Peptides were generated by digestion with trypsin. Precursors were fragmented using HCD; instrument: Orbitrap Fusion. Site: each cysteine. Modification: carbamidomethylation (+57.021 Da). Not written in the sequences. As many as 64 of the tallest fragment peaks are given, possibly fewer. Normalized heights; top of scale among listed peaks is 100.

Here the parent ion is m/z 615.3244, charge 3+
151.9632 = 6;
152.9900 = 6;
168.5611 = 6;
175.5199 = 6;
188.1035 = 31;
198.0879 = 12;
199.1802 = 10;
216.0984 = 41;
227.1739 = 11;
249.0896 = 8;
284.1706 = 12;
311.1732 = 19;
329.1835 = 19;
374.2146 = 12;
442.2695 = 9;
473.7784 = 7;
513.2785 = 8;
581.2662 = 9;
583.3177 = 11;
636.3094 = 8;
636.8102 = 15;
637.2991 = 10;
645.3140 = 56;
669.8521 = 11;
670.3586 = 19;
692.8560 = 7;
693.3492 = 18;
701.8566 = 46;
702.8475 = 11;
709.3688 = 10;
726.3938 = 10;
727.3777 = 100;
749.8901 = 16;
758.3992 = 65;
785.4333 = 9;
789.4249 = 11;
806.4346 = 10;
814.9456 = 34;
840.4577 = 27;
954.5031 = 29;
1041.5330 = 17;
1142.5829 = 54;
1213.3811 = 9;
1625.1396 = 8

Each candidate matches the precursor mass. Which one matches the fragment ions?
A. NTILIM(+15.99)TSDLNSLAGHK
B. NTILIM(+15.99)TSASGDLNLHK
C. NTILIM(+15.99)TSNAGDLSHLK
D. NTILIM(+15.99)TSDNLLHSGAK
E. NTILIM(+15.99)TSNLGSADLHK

E, that is, NTILIM(+15.99)TSNLGSADLHK. The matched b and y ions number 12 for A, 11 for B, 11 for C, 10 for D and 15 for E.

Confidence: secure
Explained peaks: y2 = 284.1706 | y5 = 583.3177 | y6 = 670.3586 | y7 = 727.3777 | y8 = 840.4577 | y9 = 954.5031 | y10 = 1041.5330 | y11 = 1142.5829 | y12^2 = 645.3140 | y13^2 = 701.8566 | y14^2 = 758.3992 | y15^2 = 814.9456 | b2 = 216.0984 | b3 = 329.1835 | b4 = 442.2695 | y7-H2O = 709.3688 | y12-H2O^2 = 636.3094 | y13-CH4SO^2 = 669.8521 | y13-H2O^2 = 692.8560 | y13-NH3^2 = 693.3492 | y14-NH3^2 = 749.8901 | y15-NH3^2 = 806.4346 | b2-H2O = 198.0879 | b3-H2O = 311.1732 | b7-H2O = 785.4333 | a2 = 188.1035 | int(M(+15.99)T) = 249.0896 | int(LIM(+15.99)) = 374.2146